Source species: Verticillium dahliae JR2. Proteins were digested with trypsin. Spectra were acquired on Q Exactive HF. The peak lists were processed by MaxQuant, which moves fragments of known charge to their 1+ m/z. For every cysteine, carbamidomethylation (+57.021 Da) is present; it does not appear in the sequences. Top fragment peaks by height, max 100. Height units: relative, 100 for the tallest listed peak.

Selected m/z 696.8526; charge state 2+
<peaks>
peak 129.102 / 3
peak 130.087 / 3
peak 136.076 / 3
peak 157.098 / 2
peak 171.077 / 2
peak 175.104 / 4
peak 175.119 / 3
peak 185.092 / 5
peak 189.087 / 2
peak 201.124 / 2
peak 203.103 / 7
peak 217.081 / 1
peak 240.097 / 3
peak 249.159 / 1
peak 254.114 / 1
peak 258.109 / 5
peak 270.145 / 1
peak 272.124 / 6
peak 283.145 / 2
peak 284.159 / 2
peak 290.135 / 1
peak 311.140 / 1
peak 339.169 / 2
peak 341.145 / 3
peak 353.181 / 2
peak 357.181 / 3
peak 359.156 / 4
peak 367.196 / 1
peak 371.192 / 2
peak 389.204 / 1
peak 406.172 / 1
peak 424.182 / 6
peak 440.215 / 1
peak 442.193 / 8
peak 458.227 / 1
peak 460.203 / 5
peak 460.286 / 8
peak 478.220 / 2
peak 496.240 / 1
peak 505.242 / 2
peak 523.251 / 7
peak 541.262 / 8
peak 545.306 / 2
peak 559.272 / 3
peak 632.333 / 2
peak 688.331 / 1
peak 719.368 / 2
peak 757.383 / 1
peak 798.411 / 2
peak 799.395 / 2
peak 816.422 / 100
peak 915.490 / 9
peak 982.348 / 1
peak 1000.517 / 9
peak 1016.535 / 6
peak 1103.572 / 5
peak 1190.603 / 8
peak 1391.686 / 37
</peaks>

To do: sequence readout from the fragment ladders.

The 2+ precursor at m/z 696.8526 corresponds to a neutral mass of 1391.691 Da.

y series | from C-terminus | start H2O + H+ (19.018):
y1 175.119: +156.101 = R
y 460.286: +285.167 = tentatively V + W, order unknown
y 632.333: +172.047 = tentatively D + G, order unknown
y 719.368: +87.035 = S
y 816.422: +97.054 = P
y 915.490: +99.068 = V
y 1016.535: +101.045 = T
y 1103.572: +87.037 = S
y 1190.603: +87.031 = S
From the last y ion to the whole peptide (MH+): 202.09 = tentatively A + M, or T + T, order unknown

In the b series, reading runs from the N-terminus and begins at a proton (1.007):
b2 203.103: +202.096 = tentatively A + M, or T + T, order unknown
b3 290.135: +87.032 = S

These singly charged ions give only part of the sequence: [gap 202.096]SSTVPS[gap 172.047][gap 285.167]R.

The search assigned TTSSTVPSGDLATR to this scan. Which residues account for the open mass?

202.096 Da is TT, whose residues add up to 202.095.
172.047 Da is GD, whose residues add up to 172.048.
285.167 Da is LAT, whose residues add up to 285.169.
Its calculated mass is 1391.689 Da, and the precursor gives 1391.691.

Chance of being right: 0.99
Annotation:
* 175.119 = y1+
* 460.286 = y4+
* 632.333 = y6+
* 719.368 = y7+
* 816.422 = y8+
* 915.490 = y9+
* 1016.535 = y10+
* 1103.572 = y11+
* 1190.603 = y12+
* 203.103 = b2+
* 290.135 = b3+
* 798.411 = y8-H2O+
* 799.395 = y8-NH3+
* 185.092 = b2-H2O+
* 272.124 = b3-H2O+
* 359.156 = b4-H2O+
* 460.203 = b5-H2O+
* 559.272 = b6-H2O+
* 171.077 = internal-TS-H2O
* 189.087 = internal-TS
* 201.124 = internal-TV
* 284.159 = internal-VPS
* 541.262 = internal-PSGDLA